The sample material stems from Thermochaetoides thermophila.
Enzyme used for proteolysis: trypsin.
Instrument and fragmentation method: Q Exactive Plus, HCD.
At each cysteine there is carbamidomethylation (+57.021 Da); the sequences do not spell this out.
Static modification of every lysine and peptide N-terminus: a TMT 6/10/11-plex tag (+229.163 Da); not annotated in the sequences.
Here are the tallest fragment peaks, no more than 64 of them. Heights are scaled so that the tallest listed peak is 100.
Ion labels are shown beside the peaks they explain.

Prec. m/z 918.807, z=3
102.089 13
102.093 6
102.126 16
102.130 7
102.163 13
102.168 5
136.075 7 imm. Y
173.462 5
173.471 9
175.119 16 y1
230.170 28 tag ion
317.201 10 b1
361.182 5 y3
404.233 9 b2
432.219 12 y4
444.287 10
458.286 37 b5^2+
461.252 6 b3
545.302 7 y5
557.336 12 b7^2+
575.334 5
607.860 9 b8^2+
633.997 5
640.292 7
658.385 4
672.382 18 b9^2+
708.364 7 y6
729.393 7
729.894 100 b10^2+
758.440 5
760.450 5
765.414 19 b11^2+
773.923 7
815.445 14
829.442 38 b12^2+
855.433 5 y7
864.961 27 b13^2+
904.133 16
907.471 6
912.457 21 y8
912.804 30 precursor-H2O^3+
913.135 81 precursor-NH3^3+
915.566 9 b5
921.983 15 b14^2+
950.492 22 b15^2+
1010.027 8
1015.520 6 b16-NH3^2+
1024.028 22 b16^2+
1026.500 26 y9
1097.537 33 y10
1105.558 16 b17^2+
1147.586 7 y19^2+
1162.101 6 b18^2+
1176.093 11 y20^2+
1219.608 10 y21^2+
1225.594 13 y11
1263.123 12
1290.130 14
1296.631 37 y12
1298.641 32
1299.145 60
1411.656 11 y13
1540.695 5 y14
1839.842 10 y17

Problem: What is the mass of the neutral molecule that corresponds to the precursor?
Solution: First m/z − 1.00728, then × 3: 2753.399 Da.

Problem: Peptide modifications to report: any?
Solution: No, nothing to report.

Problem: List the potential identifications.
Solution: SSGPKPTTEDAQANGFYIAGER (very high, 99%)

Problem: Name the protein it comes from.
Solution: Profilin (CTHT_0032700, G0S593, Chaetomium thermophilum), residues 57 to 78.

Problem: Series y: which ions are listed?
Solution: y1, y3, y4, y5, y6, y7, y8, y9, y10, y11, y12, y13, y14, y17, y19, y20 and y21.

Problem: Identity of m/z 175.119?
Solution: m/z 175.119 corresponds to y1, i.e. the last residue (R), charge 1+.

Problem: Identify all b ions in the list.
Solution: b1, b2, b3, b5, b7, b8, b9, b10, b11, b12, b13, b14, b15, b16, b17 and b18.